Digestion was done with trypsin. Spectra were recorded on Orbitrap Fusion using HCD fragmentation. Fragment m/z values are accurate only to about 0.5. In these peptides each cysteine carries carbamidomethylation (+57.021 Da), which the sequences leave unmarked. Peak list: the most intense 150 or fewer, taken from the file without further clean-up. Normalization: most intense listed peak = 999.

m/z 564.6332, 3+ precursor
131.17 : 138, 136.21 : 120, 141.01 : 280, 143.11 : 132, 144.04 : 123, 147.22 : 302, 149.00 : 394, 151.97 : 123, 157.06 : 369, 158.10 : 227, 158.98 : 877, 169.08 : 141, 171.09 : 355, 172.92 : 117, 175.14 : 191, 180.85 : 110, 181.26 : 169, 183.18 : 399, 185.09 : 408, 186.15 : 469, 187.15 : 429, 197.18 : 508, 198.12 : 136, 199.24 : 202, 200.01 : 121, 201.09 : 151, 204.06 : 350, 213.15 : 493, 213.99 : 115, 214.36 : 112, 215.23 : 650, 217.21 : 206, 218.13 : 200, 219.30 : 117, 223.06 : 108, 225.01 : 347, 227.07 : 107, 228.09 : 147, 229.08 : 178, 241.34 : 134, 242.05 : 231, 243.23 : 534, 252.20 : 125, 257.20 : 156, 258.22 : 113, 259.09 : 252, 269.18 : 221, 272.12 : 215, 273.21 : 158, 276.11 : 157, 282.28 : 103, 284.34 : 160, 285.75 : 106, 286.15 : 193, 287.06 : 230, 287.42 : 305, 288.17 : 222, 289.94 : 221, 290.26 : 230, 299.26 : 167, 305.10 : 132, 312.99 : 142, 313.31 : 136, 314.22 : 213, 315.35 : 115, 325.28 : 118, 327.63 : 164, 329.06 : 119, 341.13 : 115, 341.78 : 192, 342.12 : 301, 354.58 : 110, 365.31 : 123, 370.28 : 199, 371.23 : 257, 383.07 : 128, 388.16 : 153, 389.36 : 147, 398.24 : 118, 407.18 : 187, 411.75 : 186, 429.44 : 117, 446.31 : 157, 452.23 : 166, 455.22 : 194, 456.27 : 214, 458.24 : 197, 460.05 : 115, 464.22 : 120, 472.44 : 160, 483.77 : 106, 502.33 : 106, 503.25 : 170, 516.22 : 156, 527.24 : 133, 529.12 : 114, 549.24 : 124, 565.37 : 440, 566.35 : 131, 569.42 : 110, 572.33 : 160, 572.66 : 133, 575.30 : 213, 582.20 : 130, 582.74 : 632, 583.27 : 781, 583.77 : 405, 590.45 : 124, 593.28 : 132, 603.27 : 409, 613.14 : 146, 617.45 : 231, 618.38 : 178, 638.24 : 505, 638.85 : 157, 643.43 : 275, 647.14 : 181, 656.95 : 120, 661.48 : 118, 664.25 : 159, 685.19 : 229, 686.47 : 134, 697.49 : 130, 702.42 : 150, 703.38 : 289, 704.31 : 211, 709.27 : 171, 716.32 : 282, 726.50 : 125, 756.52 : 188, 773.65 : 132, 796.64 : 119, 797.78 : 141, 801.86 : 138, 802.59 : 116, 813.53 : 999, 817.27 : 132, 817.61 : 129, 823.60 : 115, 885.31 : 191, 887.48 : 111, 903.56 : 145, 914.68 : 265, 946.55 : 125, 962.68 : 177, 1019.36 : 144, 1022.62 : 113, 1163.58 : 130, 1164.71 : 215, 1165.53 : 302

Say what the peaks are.
147.22 y1 +K; 572.33 y5; 582.74 y10++; 647.14 y11++ +E; 158.98 b2 +TG; 773.65 b14++; 131.17 a2; 371.23 b7++ or y3-NH3

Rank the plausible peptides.
TGQLEPDELHALLQK
Probability: 99%
Alternatives: none

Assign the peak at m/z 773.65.
At m/z 773.65: b14++, corresponding to the first 14 residues (TGQLEPDELHALLQ), charge 2+.

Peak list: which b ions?
b2 and b14.